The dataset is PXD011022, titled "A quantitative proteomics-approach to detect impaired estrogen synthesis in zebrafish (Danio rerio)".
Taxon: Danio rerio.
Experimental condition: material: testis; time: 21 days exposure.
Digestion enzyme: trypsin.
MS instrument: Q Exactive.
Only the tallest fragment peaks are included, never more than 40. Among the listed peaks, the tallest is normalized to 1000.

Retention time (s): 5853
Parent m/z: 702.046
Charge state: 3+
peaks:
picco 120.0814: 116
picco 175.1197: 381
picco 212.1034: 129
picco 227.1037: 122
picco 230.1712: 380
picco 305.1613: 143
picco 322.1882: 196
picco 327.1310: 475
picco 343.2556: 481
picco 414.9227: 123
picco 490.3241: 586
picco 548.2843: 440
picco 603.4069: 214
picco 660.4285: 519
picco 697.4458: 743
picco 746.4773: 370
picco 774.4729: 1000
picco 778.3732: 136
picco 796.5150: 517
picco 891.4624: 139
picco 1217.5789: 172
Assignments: 175.1197 [y1+], 322.1882 [y2+], 548.2843 [y4+], 778.3732 [y6+], 891.4624 [y7+], 1217.5789 [y10+], 343.2556 [b1+], 490.3241 [b2+], 603.4069 [b3+], 660.4285 [b4+], 774.4729 [b5+], 305.1613 [y2-NH3+], 746.4773 [a5+], 212.1034 [PN internal], 227.1037 [EP internal], 327.1310 [PND internal], 120.0814 [imm. F], 230.1712 [intact tag]
Leading candidate: (+229.16)-LFIGNLPNDITEPEFR
Match probability: 0.99
Alternative assignments: -
Elemental formula: C94[13C]4H151N22[15N]O28
Matched intensity: 81%
Cleavages seen: 11 of 15
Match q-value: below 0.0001
From protein: Splicing factor, proline- and glutamine-rich (sfpq, A0A8M1PEX4)
Protein's organism: Danio rerio